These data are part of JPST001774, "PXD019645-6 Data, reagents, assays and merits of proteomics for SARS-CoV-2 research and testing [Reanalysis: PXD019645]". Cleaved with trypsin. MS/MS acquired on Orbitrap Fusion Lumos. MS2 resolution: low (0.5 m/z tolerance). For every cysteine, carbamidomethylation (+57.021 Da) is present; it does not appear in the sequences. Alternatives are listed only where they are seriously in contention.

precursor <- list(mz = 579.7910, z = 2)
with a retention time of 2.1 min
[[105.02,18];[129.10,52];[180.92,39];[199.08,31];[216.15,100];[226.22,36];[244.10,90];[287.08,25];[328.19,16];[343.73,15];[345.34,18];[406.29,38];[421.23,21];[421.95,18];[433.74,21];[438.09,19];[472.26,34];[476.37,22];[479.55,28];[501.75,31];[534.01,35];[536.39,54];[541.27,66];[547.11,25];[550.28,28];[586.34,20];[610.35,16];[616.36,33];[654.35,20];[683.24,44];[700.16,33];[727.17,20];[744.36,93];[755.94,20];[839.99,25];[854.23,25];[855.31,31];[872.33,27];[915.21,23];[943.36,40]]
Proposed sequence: SQAQKEENPK, almost certain
Chemical formula: C47H79N15O19
Calculated monoisotopic mass: 1157.5677 Da
Precursor mass error: -0.2 ppm
Backbone bonds with an ion: 6 of 9
Precursor neutral mass: 1157.567 Da
Order not fixed by the main ion series: E6-N8, P9-K10
What each peak is: 129.10 y1-H2O, 199.08 b2-NH3, 216.15 b2, 226.22 y2-H2O, 244.10 y2, 287.08 b3, 472.26 y8++, 536.39 y9++, 616.36 y5, 654.35 b6-H2O, 744.36 y6, 872.33 y7, 915.21 b8, 943.36 y8